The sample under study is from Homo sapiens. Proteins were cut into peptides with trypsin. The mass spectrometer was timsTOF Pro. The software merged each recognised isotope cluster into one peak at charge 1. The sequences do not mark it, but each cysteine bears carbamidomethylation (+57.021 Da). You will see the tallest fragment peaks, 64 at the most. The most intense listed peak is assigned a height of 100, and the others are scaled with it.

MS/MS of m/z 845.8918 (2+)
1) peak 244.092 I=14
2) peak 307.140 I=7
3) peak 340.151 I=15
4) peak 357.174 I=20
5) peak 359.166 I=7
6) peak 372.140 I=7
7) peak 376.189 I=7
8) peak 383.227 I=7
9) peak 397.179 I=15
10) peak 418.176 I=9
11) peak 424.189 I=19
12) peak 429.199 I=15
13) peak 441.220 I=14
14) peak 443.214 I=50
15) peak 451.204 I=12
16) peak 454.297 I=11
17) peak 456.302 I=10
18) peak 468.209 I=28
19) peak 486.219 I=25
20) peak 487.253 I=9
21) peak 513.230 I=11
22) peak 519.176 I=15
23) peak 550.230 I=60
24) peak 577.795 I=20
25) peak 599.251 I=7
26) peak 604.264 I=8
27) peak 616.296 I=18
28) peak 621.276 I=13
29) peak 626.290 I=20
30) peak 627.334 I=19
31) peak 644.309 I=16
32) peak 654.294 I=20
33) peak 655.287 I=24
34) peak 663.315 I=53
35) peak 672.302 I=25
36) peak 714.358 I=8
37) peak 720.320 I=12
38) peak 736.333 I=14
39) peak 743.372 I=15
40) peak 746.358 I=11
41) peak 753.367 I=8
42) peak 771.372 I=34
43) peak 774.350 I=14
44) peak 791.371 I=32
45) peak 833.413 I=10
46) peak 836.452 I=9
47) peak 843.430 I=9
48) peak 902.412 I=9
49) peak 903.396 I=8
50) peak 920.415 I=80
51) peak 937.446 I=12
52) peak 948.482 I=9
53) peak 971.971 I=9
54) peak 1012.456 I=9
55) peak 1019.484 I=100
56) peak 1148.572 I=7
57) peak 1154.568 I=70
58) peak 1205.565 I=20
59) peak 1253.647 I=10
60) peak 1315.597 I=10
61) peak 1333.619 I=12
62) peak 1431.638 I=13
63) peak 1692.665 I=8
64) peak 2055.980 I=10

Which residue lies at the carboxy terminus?
Lysine, written K.

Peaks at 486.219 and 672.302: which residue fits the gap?
The match is tryptophan (W): gap 186.083, residue mass 186.079.

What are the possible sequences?
ELDQWVEQLNECK - very strong, 99%

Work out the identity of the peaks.
307.14 [y2]; 550.23 [y4]; 663.32 [y5]; 791.37 [y6]; 920.42 [y7]; 1019.48 [y8]; 1205.57 [y9]; 1333.62 [y10]; 486.22 [b4]; 672.30 [b5]; 771.37 [b6]; 418.18 [y3-H2O]; 774.35 [y6-NH3]; 902.41 [y7-H2O]; 903.40 [y7-NH3]; 1315.60 [y10-H2O]; 1431.64 [y11-NH3]; 340.15 [b3-H2O]; 468.21 [b4-H2O]; 654.29 [b5-H2O]; 753.37 [b6-H2O]; 644.31 [a5]; 743.37 [a6]; 244.09 [int DQ]

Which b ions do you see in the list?
b4, b5 and b6.

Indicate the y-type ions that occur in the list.
y2, y4, y5, y6, y7, y8, y9 and y10.